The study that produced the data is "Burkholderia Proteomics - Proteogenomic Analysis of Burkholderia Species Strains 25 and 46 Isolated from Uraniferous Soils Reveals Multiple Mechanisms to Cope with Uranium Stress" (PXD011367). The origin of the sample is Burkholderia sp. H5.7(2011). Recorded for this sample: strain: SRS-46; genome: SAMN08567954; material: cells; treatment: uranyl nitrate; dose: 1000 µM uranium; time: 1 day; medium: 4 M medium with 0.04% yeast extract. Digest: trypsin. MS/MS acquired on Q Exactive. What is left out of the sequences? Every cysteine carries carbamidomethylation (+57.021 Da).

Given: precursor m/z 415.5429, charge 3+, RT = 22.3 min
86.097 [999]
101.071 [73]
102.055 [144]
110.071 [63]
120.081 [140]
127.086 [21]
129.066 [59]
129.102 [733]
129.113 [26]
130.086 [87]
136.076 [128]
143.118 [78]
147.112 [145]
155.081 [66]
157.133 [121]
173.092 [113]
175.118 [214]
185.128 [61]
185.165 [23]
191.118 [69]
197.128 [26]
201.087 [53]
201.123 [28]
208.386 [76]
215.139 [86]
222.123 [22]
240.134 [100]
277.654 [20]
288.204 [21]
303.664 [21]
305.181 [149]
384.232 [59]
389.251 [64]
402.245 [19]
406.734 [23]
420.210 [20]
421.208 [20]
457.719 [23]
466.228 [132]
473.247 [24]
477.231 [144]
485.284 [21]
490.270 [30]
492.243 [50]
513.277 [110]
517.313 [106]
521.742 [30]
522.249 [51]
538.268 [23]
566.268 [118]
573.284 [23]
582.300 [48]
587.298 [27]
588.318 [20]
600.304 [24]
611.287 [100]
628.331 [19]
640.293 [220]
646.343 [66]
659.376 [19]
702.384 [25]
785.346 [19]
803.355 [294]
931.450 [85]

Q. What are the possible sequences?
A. IAEKYYGDGTK 0.99

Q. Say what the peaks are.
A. Imm-L/I at 86.097; y1-H2O at 129.102; y7 at 803.355; y6 at 640.293; y3 at 305.181; y1 at 147.112; Imm-E at 102.055; y5 at 477.231; y8^2 at 466.228; Imm-Y at 136.076; a2 at 157.133; y10^2 at 566.268; internal AE-CO at 173.092; y1-NH3 at 130.086; y8 at 931.450; b2 at 185.128; internal AE at 201.087; internal AEKY at 492.243; y9-H2O^2 at 521.742; y8-NH3^2 at 457.719; internal EKY at 421.208; y4 at 420.210; y7-H2O at 785.346